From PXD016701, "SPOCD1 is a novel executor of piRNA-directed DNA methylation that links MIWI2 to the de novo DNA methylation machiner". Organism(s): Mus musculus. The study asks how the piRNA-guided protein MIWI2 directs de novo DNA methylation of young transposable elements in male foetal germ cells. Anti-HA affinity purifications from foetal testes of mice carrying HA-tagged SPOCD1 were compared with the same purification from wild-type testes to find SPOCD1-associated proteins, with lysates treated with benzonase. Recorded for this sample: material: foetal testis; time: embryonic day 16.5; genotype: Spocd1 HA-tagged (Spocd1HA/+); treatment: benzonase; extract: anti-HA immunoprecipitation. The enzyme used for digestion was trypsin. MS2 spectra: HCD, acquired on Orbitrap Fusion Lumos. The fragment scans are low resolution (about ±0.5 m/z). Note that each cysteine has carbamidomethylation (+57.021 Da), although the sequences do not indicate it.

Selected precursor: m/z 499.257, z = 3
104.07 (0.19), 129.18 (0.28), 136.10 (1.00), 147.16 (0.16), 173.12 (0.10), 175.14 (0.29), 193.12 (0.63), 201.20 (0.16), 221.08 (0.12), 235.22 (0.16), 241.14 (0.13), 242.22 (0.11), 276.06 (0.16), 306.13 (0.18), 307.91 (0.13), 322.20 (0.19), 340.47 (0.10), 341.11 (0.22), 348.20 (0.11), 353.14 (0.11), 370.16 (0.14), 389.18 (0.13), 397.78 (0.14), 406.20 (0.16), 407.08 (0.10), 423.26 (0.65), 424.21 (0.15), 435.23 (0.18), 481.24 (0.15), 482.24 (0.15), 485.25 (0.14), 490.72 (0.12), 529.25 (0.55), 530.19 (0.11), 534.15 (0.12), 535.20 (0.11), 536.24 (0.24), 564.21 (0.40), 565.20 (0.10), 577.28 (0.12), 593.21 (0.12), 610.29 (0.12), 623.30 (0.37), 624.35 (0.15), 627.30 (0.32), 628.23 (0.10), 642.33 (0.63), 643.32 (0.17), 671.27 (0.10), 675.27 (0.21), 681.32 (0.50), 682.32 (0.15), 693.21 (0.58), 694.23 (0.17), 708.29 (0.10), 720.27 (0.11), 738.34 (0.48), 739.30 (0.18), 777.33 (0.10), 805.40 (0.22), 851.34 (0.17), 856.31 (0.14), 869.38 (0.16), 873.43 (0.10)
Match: KLQQEMDSLTFR [secure]
Formula: C64H106N18O21S; Share of listed intensity explained: 34%; Bonds covered: 8 of 11; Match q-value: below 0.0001; Order not shown by the fragments: K1-Q3, Q4-E5
Peak annotations:
* 104.07 = imm. M
* 175.14 = y1
* 322.20 = y2
* 353.14 = b3-NH3
* 370.16 = b3 or y6²⁺
* 406.20 = y3-NH3
* 423.26 = y3
* 424.21 = y3 iso1
* 435.23 = y7²⁺
* 536.24 = y4
* 564.21 = y9²⁺
* 610.29 = b5-NH3
* 623.30 = y5
* 624.35 = y5 iso1
* 627.30 = b5
* 628.23 = b5 iso1
* 738.34 = y6
* 739.30 = y6 iso1
* 869.38 = y7
* 873.43 = b7